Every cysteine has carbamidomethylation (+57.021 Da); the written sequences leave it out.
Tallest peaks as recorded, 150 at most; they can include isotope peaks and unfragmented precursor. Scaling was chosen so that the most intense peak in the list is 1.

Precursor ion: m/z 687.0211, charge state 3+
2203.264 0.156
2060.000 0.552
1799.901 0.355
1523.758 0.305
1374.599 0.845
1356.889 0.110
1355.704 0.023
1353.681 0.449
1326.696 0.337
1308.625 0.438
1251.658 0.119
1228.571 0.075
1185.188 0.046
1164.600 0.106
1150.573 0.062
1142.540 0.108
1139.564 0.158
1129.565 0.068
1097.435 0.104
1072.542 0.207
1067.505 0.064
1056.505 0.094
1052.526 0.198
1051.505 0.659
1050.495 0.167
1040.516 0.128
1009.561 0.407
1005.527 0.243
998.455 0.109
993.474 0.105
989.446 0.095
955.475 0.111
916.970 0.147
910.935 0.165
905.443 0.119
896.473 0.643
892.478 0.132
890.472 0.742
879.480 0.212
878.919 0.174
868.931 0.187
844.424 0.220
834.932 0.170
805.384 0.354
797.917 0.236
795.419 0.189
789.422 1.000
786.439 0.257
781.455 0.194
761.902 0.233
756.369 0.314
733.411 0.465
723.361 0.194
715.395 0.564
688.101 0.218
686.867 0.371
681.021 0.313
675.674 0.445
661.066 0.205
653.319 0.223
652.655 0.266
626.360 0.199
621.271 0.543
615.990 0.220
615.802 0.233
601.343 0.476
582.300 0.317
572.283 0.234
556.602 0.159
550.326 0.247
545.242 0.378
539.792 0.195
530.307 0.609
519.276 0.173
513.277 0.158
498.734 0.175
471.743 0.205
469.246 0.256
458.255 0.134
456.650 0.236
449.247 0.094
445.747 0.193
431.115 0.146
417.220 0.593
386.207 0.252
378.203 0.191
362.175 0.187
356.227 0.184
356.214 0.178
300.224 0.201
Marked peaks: y3 +QNR 417.220; y4 +I 530.307; y5 +A 601.343; y7 +TS 789.422; y8 +T 890.472; y9 +C 1050.495; y10^2 +I 582.300; b3 +ELL 356.214; b4 +Y 519.276; b5 +K[+86.0368] 733.411; b6 +Y 896.473; b7 +I 1009.561; y4-NH3 513.277; y7-H2O^2 386.207; y11-H2O 1308.625; y12-NH3 1523.758; y12-H2O^2 761.902; y14-NH3 1799.901; b5-H2O 715.395; b10-H2O 1353.681; b12-H2O^2 756.369; precursor-H2O^3 681.021; internal-YK[+86.0368] 378.203
Suggested sequence: ELLYK[+86.0368]YICTTSAIQNR
Chance of being right: 0.90
Calculated monoisotopic mass: 2058.0456 Da | Precursor mass error: -2.0 ppm | Share of listed intensity explained: 40% | Backbone bonds with an ion: 10 of 15 | From protein: ATP-citrate synthase (Acly, Q91V92) | Position in protein: 13-28 | Protein's organism: Mus musculus | Observed mass: 2058.041 Da

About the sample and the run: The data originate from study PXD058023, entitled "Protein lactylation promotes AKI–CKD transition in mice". The sample originates from Mus musculus. The sample: material: kidney. Proteins were digested with trypsin. Acquisition was done on timsTOF Pro. Peaks come from MaxQuant's processed lists, in which most multiply charged fragments are given as 1+.